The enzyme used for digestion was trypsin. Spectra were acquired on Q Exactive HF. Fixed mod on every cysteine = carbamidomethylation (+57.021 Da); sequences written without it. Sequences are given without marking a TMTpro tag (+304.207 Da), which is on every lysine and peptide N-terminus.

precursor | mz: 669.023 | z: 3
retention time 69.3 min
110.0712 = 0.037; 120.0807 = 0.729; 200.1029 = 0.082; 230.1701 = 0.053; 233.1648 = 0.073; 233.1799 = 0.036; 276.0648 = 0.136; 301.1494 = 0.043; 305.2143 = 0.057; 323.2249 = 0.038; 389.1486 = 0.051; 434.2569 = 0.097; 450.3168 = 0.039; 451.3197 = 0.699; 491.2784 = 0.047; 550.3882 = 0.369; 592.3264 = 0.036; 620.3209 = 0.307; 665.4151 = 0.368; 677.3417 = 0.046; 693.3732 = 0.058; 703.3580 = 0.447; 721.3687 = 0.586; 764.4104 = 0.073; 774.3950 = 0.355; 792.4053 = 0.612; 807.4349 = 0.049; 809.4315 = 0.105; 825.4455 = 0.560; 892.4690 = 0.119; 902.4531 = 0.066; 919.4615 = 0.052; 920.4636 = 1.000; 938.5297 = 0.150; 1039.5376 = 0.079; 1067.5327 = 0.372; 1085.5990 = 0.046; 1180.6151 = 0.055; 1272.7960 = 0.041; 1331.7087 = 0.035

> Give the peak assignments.
920.4636 (b6+), 120.0807 (immonium F), 451.3197 (y1+), 792.4053 (b5+), 721.3687 (b4+), 825.4455 (y4+), 703.3580 (b4-H2O+), 1067.5327 (b7+), 550.3882 (y2+), 665.4151 (y3+), 774.3950 (b5-H2O+), 620.3209 (b3+), 938.5297 (y5+), 276.0648 (internal CD), 892.4690 (a6+), 434.2569 (b1+), 200.1029 (internal AQ), 1039.5376 (a7+), 764.4104 (a5+), 902.4531 (b6-H2O+), 693.3732 (y9++), 305.2143 (intact tag), 1180.6151 (b8+), 389.1486 (internal LCD), 807.4349 (y4-H2O+), 491.2784 (b2+), 1085.5990 (y6+), 301.1494 (internal TAQ), 592.3264 (a3+)

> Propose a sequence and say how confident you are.
1. EGETAQFLCDVK	99%

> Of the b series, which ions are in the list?
b1, b2, b3, b4, b5, b6, b7 and b8.

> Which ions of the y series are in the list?
y1, y2, y3, y4, y5, y6 and y9.